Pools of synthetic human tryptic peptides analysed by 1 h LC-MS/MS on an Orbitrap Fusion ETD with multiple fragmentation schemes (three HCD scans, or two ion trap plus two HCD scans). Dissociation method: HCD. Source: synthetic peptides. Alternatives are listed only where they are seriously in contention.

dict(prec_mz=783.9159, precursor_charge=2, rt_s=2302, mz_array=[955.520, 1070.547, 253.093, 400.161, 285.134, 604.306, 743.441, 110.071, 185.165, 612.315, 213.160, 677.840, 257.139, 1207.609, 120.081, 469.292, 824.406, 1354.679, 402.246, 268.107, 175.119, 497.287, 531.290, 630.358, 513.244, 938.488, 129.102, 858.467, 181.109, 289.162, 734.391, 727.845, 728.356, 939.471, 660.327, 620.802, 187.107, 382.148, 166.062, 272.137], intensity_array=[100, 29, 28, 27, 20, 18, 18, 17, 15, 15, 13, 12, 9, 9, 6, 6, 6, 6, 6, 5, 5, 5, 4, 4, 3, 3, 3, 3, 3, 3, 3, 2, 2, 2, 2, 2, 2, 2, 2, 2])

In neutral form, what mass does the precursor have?
The m/z less the proton mass (1.00728), all multiplied by 2, is 1565.817 Da.

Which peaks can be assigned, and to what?
175.119: y1
289.162: y2
402.246: y3
531.290: y4
630.358: y5
743.441: y6
858.467: y7
955.520: y8
1070.547: y9
1207.609: y10
604.306: y10²⁺
1354.679: y11
677.840: y11²⁺
213.160: b2
497.287: b4
612.315: b5
272.137: y2-NH3
938.488: y8-NH3
185.165: a2
469.292: a4
253.093: int. HD
257.139: int. FH-CO
285.134: int. FH
400.161: int. FHD
513.244: int. IFHD
110.071: H immonium
120.081: F immonium

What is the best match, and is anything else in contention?
VIFHDPDLVEINR 0.99